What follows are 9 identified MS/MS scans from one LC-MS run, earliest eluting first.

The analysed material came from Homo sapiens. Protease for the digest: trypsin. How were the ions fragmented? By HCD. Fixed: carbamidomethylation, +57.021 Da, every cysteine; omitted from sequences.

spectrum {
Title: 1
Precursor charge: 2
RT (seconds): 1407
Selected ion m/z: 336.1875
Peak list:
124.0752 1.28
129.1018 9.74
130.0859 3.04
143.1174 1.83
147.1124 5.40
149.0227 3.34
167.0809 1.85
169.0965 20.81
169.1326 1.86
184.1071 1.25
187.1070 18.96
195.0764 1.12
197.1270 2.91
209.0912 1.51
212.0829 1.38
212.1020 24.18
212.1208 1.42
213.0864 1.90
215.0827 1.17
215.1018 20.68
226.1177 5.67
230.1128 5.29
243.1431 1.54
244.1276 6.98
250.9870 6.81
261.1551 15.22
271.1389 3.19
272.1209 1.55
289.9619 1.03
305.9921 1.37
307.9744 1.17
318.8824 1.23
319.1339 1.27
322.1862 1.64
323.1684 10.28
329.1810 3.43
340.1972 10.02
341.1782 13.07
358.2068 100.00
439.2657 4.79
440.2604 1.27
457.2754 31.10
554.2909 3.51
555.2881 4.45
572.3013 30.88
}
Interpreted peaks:
147.1124  y1+ +K
261.1551  y2+ +N
358.2068  y3+ +P
457.2754  y4+ +V
572.3013  y5+ +D
215.1018  b2+ +VD
129.1018  y1-H2O+
130.0859  y1-NH3+
243.1431  y2-H2O+
244.1276  y2-NH3+
340.1972  y3-H2O+
341.1782  y3-NH3+
439.2657  y4-H2O+
554.2909  y5-H2O+
187.1070  a2+
169.1326  internal VP-CO
184.1071  internal PN-CO
197.1270  internal VP
212.1020  internal PN
What it could be:
  VDVPNK: confident
PTMs: none
Chemical formula: C29H50N8O10
Precursor mass error: -6.8 ppm
Protein's organism: Homo sapiens
Observed mass: 670.360 Da
Residues the ladder does not order: none

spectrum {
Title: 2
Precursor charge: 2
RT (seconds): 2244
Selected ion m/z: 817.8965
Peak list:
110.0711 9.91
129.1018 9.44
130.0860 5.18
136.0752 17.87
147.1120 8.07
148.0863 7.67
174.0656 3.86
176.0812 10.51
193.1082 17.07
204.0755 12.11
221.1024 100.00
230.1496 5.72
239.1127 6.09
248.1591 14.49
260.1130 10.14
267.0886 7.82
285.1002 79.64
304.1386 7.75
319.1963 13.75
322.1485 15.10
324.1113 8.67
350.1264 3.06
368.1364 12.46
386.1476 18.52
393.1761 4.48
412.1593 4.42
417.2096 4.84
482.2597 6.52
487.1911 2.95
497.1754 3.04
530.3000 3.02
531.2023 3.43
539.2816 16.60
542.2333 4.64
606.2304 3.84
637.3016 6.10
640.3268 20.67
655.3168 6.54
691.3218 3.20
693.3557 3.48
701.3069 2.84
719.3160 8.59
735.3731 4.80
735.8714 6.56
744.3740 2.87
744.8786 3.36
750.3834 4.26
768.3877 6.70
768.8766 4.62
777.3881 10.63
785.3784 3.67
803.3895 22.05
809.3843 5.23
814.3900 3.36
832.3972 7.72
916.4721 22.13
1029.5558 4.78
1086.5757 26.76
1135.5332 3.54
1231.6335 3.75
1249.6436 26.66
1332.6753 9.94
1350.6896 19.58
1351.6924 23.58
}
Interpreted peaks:
147.1120  y1+ +K
248.1591  y2+ +T
319.1963  y3+ +A
482.2597  y4+ +Y
539.2816  y5+ +G
640.3268  y6+ +T
803.3895  y7+ +Y
916.4721  y8+ +I
1029.5558  y9+ +I
1086.5757  y10+ +G
1249.6436  y11+ +Y
1350.6896  y12+ +T
744.3740  y13++ +H
285.1002  b2+ +M[Oxidation]H
386.1476  b3+ +T
606.2304  b5+ +YG
719.3160  b6+ +I
832.3972  b7+ +I
129.1018  y1-H2O+
130.0860  y1-NH3+
230.1496  y2-H2O+
785.3784  y7-H2O+
1231.6335  y11-H2O+
1332.6753  y12-H2O+
735.3731  y13-H2O++
221.1024  b2-CH4SO+
267.0886  b2-H2O+
322.1485  b3-CH4SO+
368.1364  b3-H2O+
531.2023  b4-H2O+
542.2333  b5-CH4SO+
655.3168  b6-CH4SO+
701.3069  b6-H2O+
814.3900  b7-H2O+
691.3218  a6+
809.3843  parent-NH3++
239.1127  internal HT
393.1761  internal TGYA
110.0711  imm. H
136.0752  imm. Y
735.8714  y13-H2O++ 13C
744.8786  y13++ 13C
1351.6924  y12+ 13C
What it could be:
  M[Oxidation]HTYGIIYTGYATK: confident
PTMs: oxidation on M1
Chemical formula: C75H111N17O22S
Precursor mass error: -1.6 ppm
Protein's organism: Homo sapiens
Observed mass: 1633.778 Da
Residues the ladder does not order: none

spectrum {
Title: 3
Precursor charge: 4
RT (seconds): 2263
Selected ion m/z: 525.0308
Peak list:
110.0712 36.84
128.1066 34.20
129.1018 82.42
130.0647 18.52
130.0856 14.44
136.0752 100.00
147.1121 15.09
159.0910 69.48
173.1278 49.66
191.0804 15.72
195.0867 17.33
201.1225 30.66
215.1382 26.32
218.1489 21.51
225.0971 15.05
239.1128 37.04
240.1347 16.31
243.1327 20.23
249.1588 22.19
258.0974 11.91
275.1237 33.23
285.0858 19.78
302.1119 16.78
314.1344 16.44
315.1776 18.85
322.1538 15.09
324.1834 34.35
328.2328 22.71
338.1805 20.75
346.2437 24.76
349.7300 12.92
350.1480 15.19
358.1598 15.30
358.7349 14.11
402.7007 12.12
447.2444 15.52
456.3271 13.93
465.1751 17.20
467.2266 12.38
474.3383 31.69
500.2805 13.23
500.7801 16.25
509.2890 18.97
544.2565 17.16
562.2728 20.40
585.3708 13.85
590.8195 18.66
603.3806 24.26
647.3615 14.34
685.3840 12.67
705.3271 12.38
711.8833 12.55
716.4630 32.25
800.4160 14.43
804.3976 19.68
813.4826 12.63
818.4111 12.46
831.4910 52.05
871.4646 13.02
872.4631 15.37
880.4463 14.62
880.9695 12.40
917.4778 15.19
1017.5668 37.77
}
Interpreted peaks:
147.1121  y1+ +K
218.1489  y2+ +A
346.2437  y3+ +K
474.3383  y4+ +K
603.3806  y5+ +E
716.4630  y6+ +L
358.7349  y6++
831.4910  y7+ +D
1017.5668  y8+ +W
509.2890  y8++
590.8195  y9++ +Y
647.3615  y10++ +L
711.8833  y11++ +E
201.1225  b2+ +VT
338.1805  b3+ +H
562.2728  b5+ +HS
804.3976  b7+ +IE
402.7007  b7++
917.4778  b8+ +L
129.1018  y1-H2O+
130.0856  y1-NH3+
328.2328  y3-H2O+
456.3271  y4-H2O+
585.3708  y5-H2O+
349.7300  y6-H2O++
813.4826  y7-H2O+
500.2805  y8-H2O++
500.7801  y8-NH3++
871.4646  y14-H2O++
544.2565  b5-H2O+
173.1278  a2+
215.1382  internal IE-CO
225.0971  internal HS
239.1128  internal TH
243.1327  internal IE
275.1237  internal HH
302.1119  internal WD
322.1538  internal YW-CO
350.1480  internal YW
358.1598  internal DLE
465.1751  internal YWD
467.2266  internal HSIE
110.0712  imm. H
136.0752  imm. Y
159.0910  imm. W
What it could be:
  VTHHSIELYWDLEKKAK: confident
PTMs: none
Chemical formula: C97H149N25O27
Precursor mass error: -5.4 ppm
Protein's organism: Homo sapiens
Observed mass: 2096.094 Da
Residues the ladder does not order: V1-T2, H4-S5

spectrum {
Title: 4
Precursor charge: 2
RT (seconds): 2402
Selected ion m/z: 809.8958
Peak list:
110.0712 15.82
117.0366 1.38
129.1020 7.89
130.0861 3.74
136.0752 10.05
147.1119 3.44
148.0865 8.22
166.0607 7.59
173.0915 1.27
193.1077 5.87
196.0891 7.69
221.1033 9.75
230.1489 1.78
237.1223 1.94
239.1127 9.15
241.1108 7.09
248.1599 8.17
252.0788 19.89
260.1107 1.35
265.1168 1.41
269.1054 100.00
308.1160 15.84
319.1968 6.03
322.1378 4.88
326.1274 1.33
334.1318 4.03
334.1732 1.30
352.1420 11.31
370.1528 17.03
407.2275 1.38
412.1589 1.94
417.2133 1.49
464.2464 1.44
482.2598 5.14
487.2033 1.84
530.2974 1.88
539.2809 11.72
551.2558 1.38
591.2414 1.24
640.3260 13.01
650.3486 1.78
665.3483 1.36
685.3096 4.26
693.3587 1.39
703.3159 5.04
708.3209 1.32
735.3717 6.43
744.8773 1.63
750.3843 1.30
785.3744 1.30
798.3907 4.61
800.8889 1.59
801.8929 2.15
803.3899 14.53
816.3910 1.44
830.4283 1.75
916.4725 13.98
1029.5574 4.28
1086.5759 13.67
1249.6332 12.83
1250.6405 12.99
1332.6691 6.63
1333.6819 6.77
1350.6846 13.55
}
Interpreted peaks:
147.1119  y1+ +K
248.1599  y2+ +T
319.1968  y3+ +A
482.2598  y4+ +Y
539.2809  y5+ +G
640.3260  y6+ +T
803.3899  y7+ +Y
916.4725  y8+ +I
1029.5574  y9+ +I
1086.5759  y10+ +G
1249.6332  y11+ +Y
1350.6846  y12+ +T
269.1054  b2+ +MH
370.1528  b3+ +T
703.3159  b6+ +YGI
129.1020  y1-H2O+
130.0861  y1-NH3+
230.1489  y2-H2O+
464.2464  y4-H2O+
785.3744  y7-H2O+
1332.6691  y12-H2O+
735.3717  y13-H2O++
352.1420  b3-H2O+
685.3096  b6-H2O+
798.3907  b7-H2O+
241.1108  a2+
800.8889  parent-H2O++
173.0915  internal AT
221.1033  internal HT-H2O
237.1223  internal TY-CO
239.1127  internal HT
265.1168  internal TY
322.1378  internal TYG
334.1732  internal YGI
110.0712  imm. H
136.0752  imm. Y
1250.6405  y11+ 13C
1333.6819  y12-H2O+ 13C
What it could be:
  MHTYGIIYTGYATK: confident
PTMs: none
Chemical formula: C75H111N17O21S
Precursor mass error: -5.6 ppm
Protein's organism: Homo sapiens
Observed mass: 1617.777 Da
Residues the ladder does not order: M1-H2

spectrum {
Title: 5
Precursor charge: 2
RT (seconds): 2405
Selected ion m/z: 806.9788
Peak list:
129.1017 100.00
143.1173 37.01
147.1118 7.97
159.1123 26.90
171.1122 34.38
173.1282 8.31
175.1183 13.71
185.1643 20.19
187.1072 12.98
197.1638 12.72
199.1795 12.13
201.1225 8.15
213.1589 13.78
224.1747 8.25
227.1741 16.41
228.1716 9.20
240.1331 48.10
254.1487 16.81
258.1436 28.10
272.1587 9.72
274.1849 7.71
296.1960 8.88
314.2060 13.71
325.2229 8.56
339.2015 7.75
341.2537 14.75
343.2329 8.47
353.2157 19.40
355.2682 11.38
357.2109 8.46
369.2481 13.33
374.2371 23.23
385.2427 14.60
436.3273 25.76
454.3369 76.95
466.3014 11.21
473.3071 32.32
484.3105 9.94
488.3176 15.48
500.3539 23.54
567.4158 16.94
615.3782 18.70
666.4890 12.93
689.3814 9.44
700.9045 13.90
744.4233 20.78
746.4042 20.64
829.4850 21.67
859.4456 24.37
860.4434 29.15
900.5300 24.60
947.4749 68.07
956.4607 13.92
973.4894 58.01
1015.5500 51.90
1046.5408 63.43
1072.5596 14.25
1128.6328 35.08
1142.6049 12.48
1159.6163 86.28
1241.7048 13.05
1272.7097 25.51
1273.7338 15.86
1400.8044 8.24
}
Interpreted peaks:
147.1118  y1+ +K
374.2371  y3+ +NL
473.3071  y4+ +V
689.3814  y6+ +TD
746.4042  y7+ +G
860.4434  y8+ +N
947.4749  y9+ +S
1046.5408  y10+ +V
1159.6163  y11+ +L
1272.7097  y12+ +I
1400.8044  y13+ +K
700.9045  y13++
213.1589  b2+ +LV
341.2537  b3+ +K
454.3369  b4+ +I
567.4158  b5+ +L
666.4890  b6+ +V
129.1017  y1-H2O+
357.2109  y3-NH3+
1142.6049  y11-NH3+
436.3273  b4-H2O+
185.1643  a2+
355.2682  internal KIL
What it could be:
  LVKILVSNGTDVNLK: confident
PTMs: none
Chemical formula: C72H129N19O22
Precursor mass error: -8.0 ppm
Protein's organism: Homo sapiens
Observed mass: 1611.943 Da
Residues the ladder does not order: L1-V2, T10-D11, N13-L14

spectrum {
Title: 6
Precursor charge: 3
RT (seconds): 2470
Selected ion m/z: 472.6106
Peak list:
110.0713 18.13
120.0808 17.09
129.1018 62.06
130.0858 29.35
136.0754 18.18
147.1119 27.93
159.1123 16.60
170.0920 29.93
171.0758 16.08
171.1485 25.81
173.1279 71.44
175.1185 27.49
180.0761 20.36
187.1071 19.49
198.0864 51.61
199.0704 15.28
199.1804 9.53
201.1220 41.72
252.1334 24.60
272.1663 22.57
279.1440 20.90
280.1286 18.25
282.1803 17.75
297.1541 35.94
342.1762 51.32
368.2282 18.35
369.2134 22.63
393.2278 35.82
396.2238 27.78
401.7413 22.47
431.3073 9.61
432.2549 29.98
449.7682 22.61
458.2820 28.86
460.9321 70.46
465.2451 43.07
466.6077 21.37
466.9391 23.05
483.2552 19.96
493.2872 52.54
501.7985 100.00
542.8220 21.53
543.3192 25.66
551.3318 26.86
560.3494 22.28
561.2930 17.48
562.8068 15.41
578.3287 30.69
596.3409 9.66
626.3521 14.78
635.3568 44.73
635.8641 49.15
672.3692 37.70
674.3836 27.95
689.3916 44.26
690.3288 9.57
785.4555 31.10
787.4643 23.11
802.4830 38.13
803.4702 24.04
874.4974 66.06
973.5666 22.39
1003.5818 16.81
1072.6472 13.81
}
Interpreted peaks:
147.1119  y1+ +K
431.3073  y3+ +RK
560.3494  y4+ +E
689.3916  y5+ +E
401.7413  y6++ +L
458.2820  y7++ +L
501.7985  y8++ +S
551.3318  y9++ +V
635.3568  b11++
129.1018  y1-H2O+
130.0858  y1-NH3+
543.3192  y4-NH3+
272.1663  y4-NH3++
672.3692  y5-NH3+
785.4555  y6-NH3+
393.2278  y6-NH3++
449.7682  y7-NH3++
493.2872  y8-NH3++
542.8220  y9-NH3++
635.8641  y11-NH3++
198.0864  b2-H2O+
199.0704  b2-NH3+
297.1541  b3-H2O+
396.2238  b4-H2O+
483.2552  b5-H2O+
596.3409  b6-H2O+
626.3521  b11-H2O++
466.6077  parent-H2O+++
466.9391  parent-NH3+++
159.1123  internal SV-CO
173.1279  internal SL-CO
187.1071  internal SV
201.1220  internal SL
What it could be:
  QSVVSLLEERKK: confident
PTMs: none
Chemical formula: C61H110N18O20
Precursor mass error: -3.1 ppm
Protein's organism: Homo sapiens
Observed mass: 1414.810 Da
Residues the ladder does not order: Q1-V3, R10-K11

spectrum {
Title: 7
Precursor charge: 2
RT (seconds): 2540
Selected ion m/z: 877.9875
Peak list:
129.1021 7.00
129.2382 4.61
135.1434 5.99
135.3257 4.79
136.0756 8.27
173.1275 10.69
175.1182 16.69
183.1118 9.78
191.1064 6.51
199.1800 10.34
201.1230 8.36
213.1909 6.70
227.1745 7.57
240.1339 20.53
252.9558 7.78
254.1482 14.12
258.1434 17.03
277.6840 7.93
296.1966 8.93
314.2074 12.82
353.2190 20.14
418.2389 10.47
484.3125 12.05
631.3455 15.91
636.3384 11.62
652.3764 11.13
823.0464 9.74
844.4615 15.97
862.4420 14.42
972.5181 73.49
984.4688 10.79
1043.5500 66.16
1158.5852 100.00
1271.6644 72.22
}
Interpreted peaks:
175.1182  y1+ +R
418.2389  y3+ +KD
631.3455  y5+ +NV
844.4615  y7+ +NV
972.5181  y9+ +GA
1043.5500  y10+ +A
1158.5852  y11+ +D
1271.6644  y12+ +I
636.3384  y12++
258.1434  b3+ +VAS
484.3125  b5+ +LL
240.1339  b3-H2O+
353.2190  b4-H2O+
173.1275  internal SL-CO
183.1118  internal SL-H2O
199.1800  internal LL-CO
201.1230  internal SL
227.1745  internal LL
296.1966  internal SLL-H2O
314.2074  internal SLL
What it could be:
  VASLLIDAGANVNVKDR: confident
PTMs: none
Chemical formula: C75H131N23O25
Precursor mass error: -4.7 ppm
Protein's organism: Homo sapiens
Observed mass: 1753.960 Da
Residues the ladder does not order: V1-S3, G9-A10, N11-V12, N13-V14, K15-D16

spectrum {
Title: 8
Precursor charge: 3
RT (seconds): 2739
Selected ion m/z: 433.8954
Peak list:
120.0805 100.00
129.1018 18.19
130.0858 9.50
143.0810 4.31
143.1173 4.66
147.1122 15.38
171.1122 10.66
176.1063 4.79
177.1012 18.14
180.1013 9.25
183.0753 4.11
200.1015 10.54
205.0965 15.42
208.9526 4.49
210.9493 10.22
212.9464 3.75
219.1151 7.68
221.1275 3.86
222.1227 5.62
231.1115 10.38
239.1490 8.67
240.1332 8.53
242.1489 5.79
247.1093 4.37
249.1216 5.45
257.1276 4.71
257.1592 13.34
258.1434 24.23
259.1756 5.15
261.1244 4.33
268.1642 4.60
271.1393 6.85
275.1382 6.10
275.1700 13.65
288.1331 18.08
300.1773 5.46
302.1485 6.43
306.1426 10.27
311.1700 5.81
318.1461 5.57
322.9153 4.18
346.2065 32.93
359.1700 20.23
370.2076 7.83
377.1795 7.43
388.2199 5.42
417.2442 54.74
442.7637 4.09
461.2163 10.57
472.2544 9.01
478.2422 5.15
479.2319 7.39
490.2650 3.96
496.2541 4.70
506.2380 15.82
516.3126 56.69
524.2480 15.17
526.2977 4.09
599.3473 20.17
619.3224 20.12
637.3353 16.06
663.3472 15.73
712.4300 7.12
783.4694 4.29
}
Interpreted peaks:
147.1122  y1+ +K
275.1700  y2+ +Q
346.2065  y3+ +A
417.2442  y4+ +A
516.3126  y5+ +V
663.3472  y6+ +M[Oxidation]
205.0965  b2+ +FG
524.2480  b5+ +FTA
637.3353  b6+ +L
129.1018  y1-H2O+
130.0858  y1-NH3+
257.1592  y2-H2O+
258.1434  y2-NH3+
599.3473  y6-CH4SO+
712.4300  y7-CH4SO+
783.4694  y8-CH4SO+
506.2380  b5-H2O+
619.3224  b6-H2O+
177.1012  a2+
496.2541  a5+
143.0810  internal AA
143.1173  internal VA-CO
171.1122  internal VA
200.1015  internal AQ
219.1151  internal M[Oxidation]V-CO
221.1275  internal FT-CO
231.1115  internal FT-H2O
242.1489  internal VAA
247.1093  internal M[Oxidation]V
249.1216  internal FT
261.1244  internal LM[Oxidation]
271.1393  internal AAQ
288.1331  internal GFT-H2O
306.1426  internal GFT
318.1461  internal M[Oxidation]VA
370.2076  internal VAAQ
377.1795  internal GFTA
120.0805  imm. F
What it could be:
  FGFTALM[Oxidation]VAAQK: confident
PTMs: oxidation on M7
Chemical formula: C60H94N14O16S
Precursor mass error: -3.8 ppm
Protein's organism: Homo sapiens
Observed mass: 1298.664 Da
Residues the ladder does not order: F1-G2, F3-A5

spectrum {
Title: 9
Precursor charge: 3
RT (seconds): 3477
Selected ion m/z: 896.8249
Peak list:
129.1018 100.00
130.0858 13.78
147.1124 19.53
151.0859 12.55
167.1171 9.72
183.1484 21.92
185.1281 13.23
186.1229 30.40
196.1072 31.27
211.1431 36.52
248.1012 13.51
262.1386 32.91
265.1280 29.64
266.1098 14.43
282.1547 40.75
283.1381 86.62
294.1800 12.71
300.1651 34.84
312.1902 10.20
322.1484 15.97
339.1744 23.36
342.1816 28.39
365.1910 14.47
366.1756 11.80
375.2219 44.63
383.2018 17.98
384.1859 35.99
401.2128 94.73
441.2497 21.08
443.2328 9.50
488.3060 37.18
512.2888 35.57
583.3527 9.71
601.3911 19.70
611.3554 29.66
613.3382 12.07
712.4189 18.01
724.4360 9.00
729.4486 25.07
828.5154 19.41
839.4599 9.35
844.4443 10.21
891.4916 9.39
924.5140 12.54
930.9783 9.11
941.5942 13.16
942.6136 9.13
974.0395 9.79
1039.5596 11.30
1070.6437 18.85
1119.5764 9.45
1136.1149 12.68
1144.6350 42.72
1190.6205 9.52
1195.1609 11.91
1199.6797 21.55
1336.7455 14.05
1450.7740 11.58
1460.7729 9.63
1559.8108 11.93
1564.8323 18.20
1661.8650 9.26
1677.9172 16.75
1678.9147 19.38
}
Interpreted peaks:
147.1124  y1+ +K
262.1386  y2+ +D
375.2219  y3+ +L
488.3060  y4+ +L
601.3911  y5+ +L
729.4486  y6+ +Q
828.5154  y7+ +V
941.5942  y8+ +L
1070.6437  y9+ +E
1199.6797  y10+ +E
1336.7455  y11+ +H
1450.7740  y12+ +N
1564.8323  y13+ +N
1677.9172  y14+ +L
839.4599  y14++
924.5140  y16++ +AV
974.0395  y17++ +V
1039.5596  y18++ +M
1144.6350  y20++ +PL
1195.1609  y21++ +T
300.1651  b3+ +NGK
401.2128  b4+ +T
611.3554  b6+ +PL
930.9783  b17++
129.1018  y1-H2O+
130.0858  y1-NH3+
712.4189  y6-NH3+
1136.1149  y20-NH3++
282.1547  b3-H2O+
283.1381  b3-NH3+
383.2018  b4-H2O+
384.1859  b4-NH3+
583.3527  a6+
183.1484  internal PL-CO
186.1229  internal GK
211.1431  internal PL
294.1800  internal TPL-H2O
312.1902  internal TPL
342.1816  internal PLM
441.2497  internal PLMV
443.2328  internal TPLM
512.2888  internal PLMVA
1678.9147  y14+ 13C
What it could be:
  NGKTPLMVAVLNNHEELVQLLLDK: confident
PTMs: none
Chemical formula: C119H202N32O36S
Precursor mass error: -5.6 ppm
Protein's organism: Homo sapiens
Observed mass: 2687.453 Da
Residues the ladder does not order: N1-K3, P5-L6, A9-V10